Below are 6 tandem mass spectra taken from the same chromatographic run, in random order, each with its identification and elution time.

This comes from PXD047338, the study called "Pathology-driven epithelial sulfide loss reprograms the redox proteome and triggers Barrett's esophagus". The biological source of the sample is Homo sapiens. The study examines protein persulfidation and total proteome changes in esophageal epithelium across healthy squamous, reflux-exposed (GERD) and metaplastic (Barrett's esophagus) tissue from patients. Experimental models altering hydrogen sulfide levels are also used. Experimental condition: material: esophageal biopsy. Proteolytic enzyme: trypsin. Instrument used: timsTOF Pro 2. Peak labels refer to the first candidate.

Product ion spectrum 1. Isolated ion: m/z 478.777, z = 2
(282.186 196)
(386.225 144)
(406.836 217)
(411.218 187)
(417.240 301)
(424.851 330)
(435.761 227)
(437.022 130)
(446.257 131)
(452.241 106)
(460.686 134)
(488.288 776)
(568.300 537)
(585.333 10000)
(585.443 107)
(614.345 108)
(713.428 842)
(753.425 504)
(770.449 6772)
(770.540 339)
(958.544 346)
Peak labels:
- 417.240: y3
- 585.333: y5
- 713.428: y6
- 753.425: y7-NH3
- 770.449: y7
Top candidate: SVGKPALER, very high, 99%
tR = 15.9 min

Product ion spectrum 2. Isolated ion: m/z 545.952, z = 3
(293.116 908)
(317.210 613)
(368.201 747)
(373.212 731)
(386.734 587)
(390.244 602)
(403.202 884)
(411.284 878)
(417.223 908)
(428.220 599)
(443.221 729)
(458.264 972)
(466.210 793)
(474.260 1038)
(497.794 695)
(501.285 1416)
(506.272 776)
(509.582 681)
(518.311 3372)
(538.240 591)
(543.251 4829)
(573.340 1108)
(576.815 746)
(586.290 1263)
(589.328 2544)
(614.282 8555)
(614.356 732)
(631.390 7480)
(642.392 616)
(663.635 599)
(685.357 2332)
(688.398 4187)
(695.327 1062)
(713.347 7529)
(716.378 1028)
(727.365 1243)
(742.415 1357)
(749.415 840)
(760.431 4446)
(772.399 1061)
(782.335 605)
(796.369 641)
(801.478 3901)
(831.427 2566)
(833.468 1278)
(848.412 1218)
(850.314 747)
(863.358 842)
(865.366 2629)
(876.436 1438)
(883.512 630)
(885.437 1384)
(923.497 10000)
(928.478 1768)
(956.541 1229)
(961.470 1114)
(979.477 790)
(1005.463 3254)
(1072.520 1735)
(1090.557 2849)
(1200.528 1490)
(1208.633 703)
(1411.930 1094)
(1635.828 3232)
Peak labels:
- 373.212: y3-NH3
- 390.244: y3
- 428.220: b4
- 501.285: y4-NH3
- 518.311: y4
- 543.251: b5
- 586.290: a6
- 614.282: b6
- 614.356: y5-NH3
- 631.390: y5
- 713.347: b7
- 742.415: y6-H2O
- 760.431: y6
- 876.436: b8
- 923.497: y7
- 1005.463: b9
- 1208.633: y10
Top candidate: RAAEDAVYELQSKR, very high, 99%
Another precursor seems to contribute: AAM[Oxidation]IVNQLSK [z=2] - b4 403.202, y5 589.328, y6 688.398, y7 801.478
tR = 36.3 min

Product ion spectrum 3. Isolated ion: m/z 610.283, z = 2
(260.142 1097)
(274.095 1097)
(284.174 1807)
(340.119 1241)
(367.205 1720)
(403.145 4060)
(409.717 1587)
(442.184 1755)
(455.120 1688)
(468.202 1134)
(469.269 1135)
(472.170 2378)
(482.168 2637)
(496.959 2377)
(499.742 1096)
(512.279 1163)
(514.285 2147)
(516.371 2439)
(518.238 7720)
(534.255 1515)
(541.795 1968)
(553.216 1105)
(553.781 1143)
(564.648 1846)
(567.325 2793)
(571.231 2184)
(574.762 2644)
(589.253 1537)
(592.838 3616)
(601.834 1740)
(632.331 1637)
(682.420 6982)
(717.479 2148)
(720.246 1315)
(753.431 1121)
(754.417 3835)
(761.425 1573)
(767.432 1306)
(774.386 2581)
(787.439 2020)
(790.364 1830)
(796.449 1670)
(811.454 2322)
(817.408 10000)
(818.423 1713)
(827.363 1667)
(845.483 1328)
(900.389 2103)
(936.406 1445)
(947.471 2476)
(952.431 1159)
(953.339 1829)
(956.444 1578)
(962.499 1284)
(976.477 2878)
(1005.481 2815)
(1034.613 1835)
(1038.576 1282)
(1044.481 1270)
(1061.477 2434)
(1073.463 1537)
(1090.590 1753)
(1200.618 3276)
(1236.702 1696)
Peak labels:
- 284.174: y2
- 367.205: y3-CH4SO
- 403.145: b4
- 472.170: b5-H2O
- 518.238: y4
- 567.325: y5-CH4SO
- 571.231: b6-H2O
- 574.762: y10++
- 589.253: b6
- 817.408: y7
- 936.406: b9
- 1044.481: y9-NH3
- 1061.477: y9
- 1073.463: b10
Top candidate: ASDESVLSM[Oxidation]HK, very high, 99%
tR = 18.0 min

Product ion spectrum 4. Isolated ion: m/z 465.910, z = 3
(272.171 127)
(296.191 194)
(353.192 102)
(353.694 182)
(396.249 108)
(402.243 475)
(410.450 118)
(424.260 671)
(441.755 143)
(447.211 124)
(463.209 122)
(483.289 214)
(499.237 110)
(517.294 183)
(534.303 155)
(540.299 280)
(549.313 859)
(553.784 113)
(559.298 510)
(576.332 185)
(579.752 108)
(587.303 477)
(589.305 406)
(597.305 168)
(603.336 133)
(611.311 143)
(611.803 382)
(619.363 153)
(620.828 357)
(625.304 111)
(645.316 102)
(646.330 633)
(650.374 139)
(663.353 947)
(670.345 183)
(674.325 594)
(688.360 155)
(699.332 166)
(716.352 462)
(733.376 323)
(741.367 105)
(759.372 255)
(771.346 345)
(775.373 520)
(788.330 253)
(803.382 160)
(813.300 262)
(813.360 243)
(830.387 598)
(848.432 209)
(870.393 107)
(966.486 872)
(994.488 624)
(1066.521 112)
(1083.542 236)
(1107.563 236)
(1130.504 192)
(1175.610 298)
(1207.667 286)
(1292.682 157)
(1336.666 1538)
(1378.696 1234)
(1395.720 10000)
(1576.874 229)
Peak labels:
- 402.243: y3
- 549.313: y4
- 587.303: b4-NH3
- 611.311: b9++
- 611.803: y9-NH3++
- 646.330: y5-NH3
- 663.353: y5
- 716.352: b5-NH3
- 733.376: b5
- 775.373: y6-NH3
- 830.387: b6-NH3
- 966.486: a7
- 994.488: b7
- 1083.542: y8
- 1107.563: b8
- 1395.720: parent
Top candidate: RRQYENFINR, very high, 99%
tR = 28.4 min

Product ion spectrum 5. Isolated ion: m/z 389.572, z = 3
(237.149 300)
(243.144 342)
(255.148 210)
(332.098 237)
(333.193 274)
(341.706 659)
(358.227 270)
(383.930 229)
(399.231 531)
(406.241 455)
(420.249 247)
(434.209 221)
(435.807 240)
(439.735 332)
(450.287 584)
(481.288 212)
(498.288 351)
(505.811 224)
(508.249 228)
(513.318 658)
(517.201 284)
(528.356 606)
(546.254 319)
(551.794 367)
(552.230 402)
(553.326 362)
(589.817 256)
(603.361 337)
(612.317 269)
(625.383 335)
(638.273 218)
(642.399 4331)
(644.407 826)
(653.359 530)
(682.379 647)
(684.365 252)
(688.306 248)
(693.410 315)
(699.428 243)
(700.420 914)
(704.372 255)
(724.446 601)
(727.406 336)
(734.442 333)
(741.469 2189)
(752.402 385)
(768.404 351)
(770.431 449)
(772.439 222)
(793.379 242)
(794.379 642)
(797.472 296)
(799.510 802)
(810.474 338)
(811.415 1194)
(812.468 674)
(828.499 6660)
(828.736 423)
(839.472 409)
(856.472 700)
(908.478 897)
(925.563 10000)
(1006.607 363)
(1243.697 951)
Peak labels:
- 243.144: internal-NK
- 406.241: y7-NH3++
- 528.356: y4
- 642.399: y5
- 724.446: y6-NH3
- 741.469: y6
- 828.499: y7
- 1006.607: y9-H2O
Top candidate: AAVPSVNKRPK, very high, 99%
tR = 13.2 min

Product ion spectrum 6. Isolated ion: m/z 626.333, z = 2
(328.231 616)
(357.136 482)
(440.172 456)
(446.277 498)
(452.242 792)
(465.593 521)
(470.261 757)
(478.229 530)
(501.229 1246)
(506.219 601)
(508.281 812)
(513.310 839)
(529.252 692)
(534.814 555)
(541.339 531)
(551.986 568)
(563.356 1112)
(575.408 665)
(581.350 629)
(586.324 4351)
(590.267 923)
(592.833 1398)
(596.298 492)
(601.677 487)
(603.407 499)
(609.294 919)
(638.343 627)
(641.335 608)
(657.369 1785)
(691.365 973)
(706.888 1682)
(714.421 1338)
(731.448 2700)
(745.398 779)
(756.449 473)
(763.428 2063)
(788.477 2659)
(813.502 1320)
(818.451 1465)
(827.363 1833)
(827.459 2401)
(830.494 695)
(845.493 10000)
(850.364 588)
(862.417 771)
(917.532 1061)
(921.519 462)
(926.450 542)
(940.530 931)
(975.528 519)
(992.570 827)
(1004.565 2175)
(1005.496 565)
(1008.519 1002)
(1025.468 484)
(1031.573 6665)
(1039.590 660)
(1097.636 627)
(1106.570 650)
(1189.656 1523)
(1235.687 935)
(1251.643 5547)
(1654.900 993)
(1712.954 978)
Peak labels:
- 563.356: y4
- 714.421: y6-NH3
- 731.448: y6
- 788.477: y7
- 845.493: y8
- 1031.573: y9
Top candidate: GYWGGPAFLRK, very high, 99%
tR = 66.6 min